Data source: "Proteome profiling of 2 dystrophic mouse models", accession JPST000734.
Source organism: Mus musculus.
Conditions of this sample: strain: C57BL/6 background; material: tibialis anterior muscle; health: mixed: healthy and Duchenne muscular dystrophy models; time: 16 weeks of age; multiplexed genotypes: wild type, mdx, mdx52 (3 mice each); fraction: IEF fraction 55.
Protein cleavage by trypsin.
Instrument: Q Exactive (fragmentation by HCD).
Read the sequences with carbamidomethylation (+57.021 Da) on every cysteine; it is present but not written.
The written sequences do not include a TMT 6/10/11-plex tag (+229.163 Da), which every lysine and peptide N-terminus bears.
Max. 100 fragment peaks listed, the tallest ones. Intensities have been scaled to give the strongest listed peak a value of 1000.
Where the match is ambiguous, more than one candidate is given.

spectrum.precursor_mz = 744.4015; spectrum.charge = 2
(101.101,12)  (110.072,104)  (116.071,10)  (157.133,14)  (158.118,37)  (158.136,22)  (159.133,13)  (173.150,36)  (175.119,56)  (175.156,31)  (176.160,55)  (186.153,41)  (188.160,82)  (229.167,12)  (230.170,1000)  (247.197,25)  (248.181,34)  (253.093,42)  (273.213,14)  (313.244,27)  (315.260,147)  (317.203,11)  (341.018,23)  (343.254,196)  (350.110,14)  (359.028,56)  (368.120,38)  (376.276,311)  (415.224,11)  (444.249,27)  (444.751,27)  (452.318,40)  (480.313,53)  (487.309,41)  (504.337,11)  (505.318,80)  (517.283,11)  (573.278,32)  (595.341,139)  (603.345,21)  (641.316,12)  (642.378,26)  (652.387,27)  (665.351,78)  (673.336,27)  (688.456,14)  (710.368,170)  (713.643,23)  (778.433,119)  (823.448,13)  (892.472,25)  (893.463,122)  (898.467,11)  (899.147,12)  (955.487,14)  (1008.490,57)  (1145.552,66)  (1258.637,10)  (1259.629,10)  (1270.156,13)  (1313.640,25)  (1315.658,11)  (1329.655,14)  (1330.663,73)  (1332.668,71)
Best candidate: LHDDLCEK
Conf.: confident, 99%
PTMs: only the fixed ones | Calculated mass: 1486.7856 Da | Precursor error: +1.9 ppm | Backbone bonds with an ion: 7 of 7 | Protein match: Leucine-rich repeat-containing protein 47 (Lrrc47, Q505F5) | Location: 361-368 | Measured neutral mass: 1486.788 Da
Fragment assignments: 110.072 = imm H; 230.170 = intact tag; 253.093 = int. HD; 315.260 = a1; 343.254 = b1; 368.120 = int. HDD; 376.276 = y1; 452.318 = a2; 480.313 = b2; 487.309 = y2-H2O; 505.318 = y2; 573.278 = y7 2+; 595.341 = b3; 665.351 = y3; 710.368 = b4; 778.433 = y4; 823.448 = b5; 893.463 = y5; 1008.490 = y6; 1145.552 = y7